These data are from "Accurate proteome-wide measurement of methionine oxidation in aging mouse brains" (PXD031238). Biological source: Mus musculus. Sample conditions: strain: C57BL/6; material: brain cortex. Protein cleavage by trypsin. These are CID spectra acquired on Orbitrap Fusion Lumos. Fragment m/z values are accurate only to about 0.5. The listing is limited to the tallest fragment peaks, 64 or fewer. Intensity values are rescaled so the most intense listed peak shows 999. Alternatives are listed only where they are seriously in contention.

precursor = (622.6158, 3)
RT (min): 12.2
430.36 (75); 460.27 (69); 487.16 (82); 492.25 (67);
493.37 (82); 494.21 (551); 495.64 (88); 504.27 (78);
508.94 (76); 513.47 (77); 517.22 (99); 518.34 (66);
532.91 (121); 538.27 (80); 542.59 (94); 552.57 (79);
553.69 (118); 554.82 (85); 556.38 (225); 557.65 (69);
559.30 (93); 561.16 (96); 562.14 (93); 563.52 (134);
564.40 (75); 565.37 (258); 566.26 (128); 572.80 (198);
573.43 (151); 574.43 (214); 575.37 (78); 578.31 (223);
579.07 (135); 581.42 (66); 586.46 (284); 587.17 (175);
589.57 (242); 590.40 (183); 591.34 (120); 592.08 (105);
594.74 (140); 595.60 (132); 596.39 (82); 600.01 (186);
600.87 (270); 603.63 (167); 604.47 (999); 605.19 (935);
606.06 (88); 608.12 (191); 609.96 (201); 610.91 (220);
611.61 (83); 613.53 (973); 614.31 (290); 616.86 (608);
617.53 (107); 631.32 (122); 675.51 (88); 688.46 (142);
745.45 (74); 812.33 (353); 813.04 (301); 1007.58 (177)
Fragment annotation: y6 (460.27), y7 (517.22), y8 (574.43), y9 (631.32), y10 (688.46), y11 (745.45), y13(2+) (430.36), y15(2+) (487.16), y18(2+) (572.80), y25(2+) (812.33), b5 (494.21), b14 (1007.58), b14(2+) (504.27), b15(2+) (532.91), b20(2+) (675.51), parent-H2O(3+) (616.86), y8 isotope (575.37)
Likeliest peptide: KNPPGGGGGGGGGGGGGGGGGGGGGGR
Match probability: 99%
PTMs: none
Calculated monoisotopic mass: 1864.8273 Da
Mass error: -0.9 ppm
Share of listed intensity explained: 26%
Source protein: Erythrocyte membrane protein band 4.1 like 1 (Epb41l1, E9PV14)
Residues: 893-919
Species: Mus musculus